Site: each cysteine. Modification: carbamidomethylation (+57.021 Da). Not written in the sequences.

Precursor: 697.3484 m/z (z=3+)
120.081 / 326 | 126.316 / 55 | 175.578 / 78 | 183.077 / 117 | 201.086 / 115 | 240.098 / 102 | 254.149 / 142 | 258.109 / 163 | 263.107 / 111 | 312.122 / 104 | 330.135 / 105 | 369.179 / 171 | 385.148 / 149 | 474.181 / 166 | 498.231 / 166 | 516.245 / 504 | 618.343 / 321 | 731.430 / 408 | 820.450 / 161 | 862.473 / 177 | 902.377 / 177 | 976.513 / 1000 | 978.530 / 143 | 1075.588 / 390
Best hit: EAEVSEEQIVNMIEQTIK
Probability: 0.90
Chemical formula: C88H148N22O34S
Monoisotopic mass: 2089.0249 Da
Explained intensity: 62%
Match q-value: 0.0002
Protein match: Viral IAP-associated factor homolog (LOC113504833, A0A7E5WSG6)
Taxon: Trichoplusia ni
Measured neutral mass: 2089.023 Da
Order not fixed by the main ion series: E1-A2, V4-Q8, E14-K18
Peak assignments:
y8 976.513
y6 731.430
y9 1075.588
y5 618.343
b8 902.377
y7 862.473
int. SEEQ 474.181
int. EQ 258.109
b2-H2O 183.077
b2 201.086
b3 330.135
b3-H2O 312.122
int. EQ-H2O 240.098

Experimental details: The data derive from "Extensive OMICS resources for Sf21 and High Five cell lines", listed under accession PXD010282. The study's record names Spodoptera frugiperda and Trichoplusia ni. The sample: strain: High Five; material: cells; extract: tryptic peptides, high pH reversed-phase prefractionated; method: MaxQuant Andromeda peak list, HCD FTMS. Enzymatic digestion was performed using trypsin. Peaks come from MaxQuant's processed lists, in which most multiply charged fragments are given as 1+.